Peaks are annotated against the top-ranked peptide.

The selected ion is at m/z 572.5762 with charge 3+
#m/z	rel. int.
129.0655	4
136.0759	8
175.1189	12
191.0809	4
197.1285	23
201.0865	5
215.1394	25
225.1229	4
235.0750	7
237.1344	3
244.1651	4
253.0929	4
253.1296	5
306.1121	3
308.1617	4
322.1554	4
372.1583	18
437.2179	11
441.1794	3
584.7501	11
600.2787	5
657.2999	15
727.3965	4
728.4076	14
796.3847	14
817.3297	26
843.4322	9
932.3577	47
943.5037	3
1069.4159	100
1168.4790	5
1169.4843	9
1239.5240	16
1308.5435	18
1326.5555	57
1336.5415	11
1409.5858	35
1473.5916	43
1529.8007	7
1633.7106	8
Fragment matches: 136.0759 is imm. Y | 175.1189 is y1 | 215.1394 is a2 | 225.1229 is b2-H2O | 235.0750 is internal M[+15.9949]S | 237.1344 is internal VH | 253.0929 is internal HD | 306.1121 is internal M[+15.9949]SA | 372.1583 is b3-H2O | 437.2179 is y3 | 584.7501 is y9++ | 600.2787 is y4 | 657.2999 is y5 | 817.3297 is y6 | 932.3577 is y7 | 1069.4159 is y8 | 1168.4790 is y9 | 1239.5240 is y10 | 1308.5435 is y11-H2O | 1326.5555 is y11 | 1409.5858 is y12-CH4SO | 1473.5916 is y12
Possible sequences: {"EIM[+15.9949]SAVHDC[+57.0215]GYFDR": "99%"}
Modifications: oxidation on M3 and carbamidomethylation on C9; Monoisotopic mass: 1714.7079 Da; Error: -0.7 ppm; Explained intensity: 78%; Backbone bonds with an ion: 11 of 13; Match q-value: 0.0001; Protein match: Caprin homolog (LOC113508429, A0A7E5X247); Location: 208-221; Precursor neutral mass: 1714.707 Da; Order not shown by the fragments: E1-I2, F12-D13

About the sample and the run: Species listed for the study: Spodoptera frugiperda and Trichoplusia ni. Conditions of this sample: strain: High Five; material: cells; extract: tryptic peptides, high pH reversed-phase prefractionated; method: MaxQuant Andromeda peak list, HCD FTMS. Digestion: trypsin. Peaks come from MaxQuant's processed lists, in which most multiply charged fragments are given as 1+.